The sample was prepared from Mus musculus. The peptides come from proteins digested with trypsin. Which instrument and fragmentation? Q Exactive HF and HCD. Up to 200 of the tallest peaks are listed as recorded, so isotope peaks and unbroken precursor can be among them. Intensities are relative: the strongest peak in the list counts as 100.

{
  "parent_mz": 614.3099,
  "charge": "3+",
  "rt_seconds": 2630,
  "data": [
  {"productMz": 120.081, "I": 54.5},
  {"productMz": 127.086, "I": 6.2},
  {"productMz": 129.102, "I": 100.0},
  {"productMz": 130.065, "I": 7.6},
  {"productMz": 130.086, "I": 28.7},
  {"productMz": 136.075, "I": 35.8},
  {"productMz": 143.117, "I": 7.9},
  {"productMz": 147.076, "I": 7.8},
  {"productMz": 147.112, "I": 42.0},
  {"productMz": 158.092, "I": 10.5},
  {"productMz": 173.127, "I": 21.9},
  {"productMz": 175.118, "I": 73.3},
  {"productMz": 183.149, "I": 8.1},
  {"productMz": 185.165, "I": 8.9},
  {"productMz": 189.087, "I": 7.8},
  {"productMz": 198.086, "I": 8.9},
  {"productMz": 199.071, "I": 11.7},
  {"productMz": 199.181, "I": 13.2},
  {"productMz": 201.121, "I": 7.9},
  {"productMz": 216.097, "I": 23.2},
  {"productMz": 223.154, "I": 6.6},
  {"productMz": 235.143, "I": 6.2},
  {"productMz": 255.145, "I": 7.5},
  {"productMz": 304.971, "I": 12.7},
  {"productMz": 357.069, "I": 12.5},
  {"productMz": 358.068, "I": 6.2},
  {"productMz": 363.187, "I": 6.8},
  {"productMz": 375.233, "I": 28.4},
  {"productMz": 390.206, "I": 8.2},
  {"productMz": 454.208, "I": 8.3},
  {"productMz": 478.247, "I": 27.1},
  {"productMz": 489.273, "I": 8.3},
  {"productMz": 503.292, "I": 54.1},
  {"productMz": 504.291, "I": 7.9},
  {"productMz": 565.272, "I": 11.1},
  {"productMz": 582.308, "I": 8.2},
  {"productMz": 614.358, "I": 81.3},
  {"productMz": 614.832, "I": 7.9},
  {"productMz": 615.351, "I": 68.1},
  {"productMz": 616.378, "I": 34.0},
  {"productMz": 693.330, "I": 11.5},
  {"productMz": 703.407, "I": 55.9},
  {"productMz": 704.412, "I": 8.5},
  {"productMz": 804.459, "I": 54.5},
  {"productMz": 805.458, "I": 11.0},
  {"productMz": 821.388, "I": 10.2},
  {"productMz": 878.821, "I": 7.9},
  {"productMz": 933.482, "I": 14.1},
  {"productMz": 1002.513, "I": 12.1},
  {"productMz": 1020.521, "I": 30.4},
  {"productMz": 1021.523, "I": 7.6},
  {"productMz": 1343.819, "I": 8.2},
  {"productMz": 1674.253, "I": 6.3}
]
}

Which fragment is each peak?
- 175.118: y1
- 703.407: y6
- 120.081: imm(F)
- 804.459: y7
- 503.292: y4
- 616.378: y5
- 1020.521: y9
- 375.233: y3
- 478.247: b4
- 216.097: int(SQ)
- 173.127: int(SL-28)
- 933.482: y8
- 1002.513: y9-18
- 693.330: b6
- 565.272: b5
- 805.458: y7 isotope
- 158.092: y1-17
- 821.388: b7
- 198.086: int(SQ-18)
- 704.412: y6 isotope
- 504.291: y4 isotope
- 201.121: int(SL)
- 189.087: int(TS)
- 1021.523: y9 isotope

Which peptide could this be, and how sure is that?
KAFMSQQSETSLQSIR, probability 99%

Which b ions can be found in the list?
b4, b5, b6 and b7.